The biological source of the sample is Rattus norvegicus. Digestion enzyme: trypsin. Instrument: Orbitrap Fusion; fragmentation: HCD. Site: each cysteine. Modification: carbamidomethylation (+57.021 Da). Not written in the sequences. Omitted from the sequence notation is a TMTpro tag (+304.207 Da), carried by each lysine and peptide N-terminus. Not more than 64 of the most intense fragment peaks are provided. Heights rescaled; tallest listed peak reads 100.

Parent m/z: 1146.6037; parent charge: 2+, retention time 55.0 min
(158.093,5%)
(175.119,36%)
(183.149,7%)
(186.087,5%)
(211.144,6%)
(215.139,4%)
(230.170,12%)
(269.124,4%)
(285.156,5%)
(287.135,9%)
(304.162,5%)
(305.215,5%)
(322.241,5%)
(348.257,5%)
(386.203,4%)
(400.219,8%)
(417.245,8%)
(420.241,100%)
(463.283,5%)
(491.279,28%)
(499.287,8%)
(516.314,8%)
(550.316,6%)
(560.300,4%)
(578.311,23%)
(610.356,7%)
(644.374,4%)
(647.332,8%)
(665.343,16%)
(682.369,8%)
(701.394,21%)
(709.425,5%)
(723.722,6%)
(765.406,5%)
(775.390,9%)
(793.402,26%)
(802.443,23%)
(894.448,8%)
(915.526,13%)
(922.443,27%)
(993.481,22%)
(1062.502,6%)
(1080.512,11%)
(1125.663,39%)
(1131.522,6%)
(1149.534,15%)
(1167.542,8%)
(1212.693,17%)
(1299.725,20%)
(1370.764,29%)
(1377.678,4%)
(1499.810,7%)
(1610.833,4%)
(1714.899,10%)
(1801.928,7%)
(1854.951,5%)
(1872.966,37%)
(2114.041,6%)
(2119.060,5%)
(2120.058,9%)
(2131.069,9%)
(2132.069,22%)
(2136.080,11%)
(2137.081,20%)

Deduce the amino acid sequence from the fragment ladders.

At charge 2+, a precursor m/z of 1146.6037 gives a neutral mass of 2291.193 Da.

Series: y; read from: C-terminus; start: water plus a proton (19.018):
y1 175.119: +156.101 = R
y2 304.162: +129.043 = E
y3 417.245: +113.083 = L/I
y4 516.314: +99.069 = V
y5 644.374: +128.060 = Q
y6 701.394: +57.020 = G
y7 802.443: +101.049 = T
y8 915.526: +113.083 = L/I
y10 1125.663: +210.137 = a gap (could be L/I + P, in either order)
y11 1212.693: +87.030 = S
y12 1299.725: +87.032 = S
y13 1370.764: +71.039 = A
y14 1499.810: +129.046 = E
y16 1714.899: +215.089 = a gap (could be N + T, or Q + S, in either order)
y17 1801.928: +87.029 = S
y18 1872.966: +71.038 = A
Step from the last y ion to MH+: 419.23 = D with the terminal +304.21

b series, N-terminal end first, starting from the mass of a proton (1.007):
b1 420.241: +419.234 = D with the terminal +304.21
b2 491.279: +71.038 = A
b3 578.311: +87.032 = S
b4 665.343: +87.032 = S
b5 793.402: +128.059 = Q
b6 922.443: +129.041 = E
b7 993.481: +71.038 = A
b8 1080.512: +87.031 = S
b9 1167.542: +87.030 = S
b11 1377.678: +210.136 = a gap (could be L/I + P, in either order)

Partial sequence: DASSQEASS<210.136>LTGQVLER. Any L could be I.

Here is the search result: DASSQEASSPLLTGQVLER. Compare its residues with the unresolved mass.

PL accounts for the 210.136 gap (calc. 210.137).
The whole peptide comes to 2291.193 Da, against 2291.193 measured.

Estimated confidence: 0.99
What each peak is: 158.09 (y1-17); 175.12 (y1); 183.15 (internal PL-28); 186.09 (internal GQ); 211.14 (internal PL); 215.14 (internal LT); 285.16 (internal GQV); 287.14 (y2-17); 304.16 (y2); 305.22 (intact tag); 386.20 (internal TGQV); 400.22 (y3-17); 417.25 (y3); 420.24 (b1); 463.28 (a2); 491.28 (b2); 499.29 (y4-17); 516.31 (y4); 550.32 (a3); 560.30 (b3-18); 578.31 (b3); 610.36 (internal PLLTGQ); 644.37 (y5); 647.33 (b4-18); 665.34 (b4); 701.39 (y6); 765.41 (a5); 775.39 (b5-18); 793.40 (b5); 802.44 (y7); 894.45 (a6); 915.53 (y8); 922.44 (b6); 993.48 (b7); 1062.50 (b8-18); 1080.51 (b8); 1125.66 (y10); 1149.53 (b9-18); 1167.54 (b9); 1212.69 (y11); 1299.73 (y12); 1370.76 (y13); 1377.68 (b11); 1499.81 (y14); 1610.83 (y15-17); 1714.90 (y16); 1801.93 (y17); 1854.95 (y18-18); 1872.97 (y18)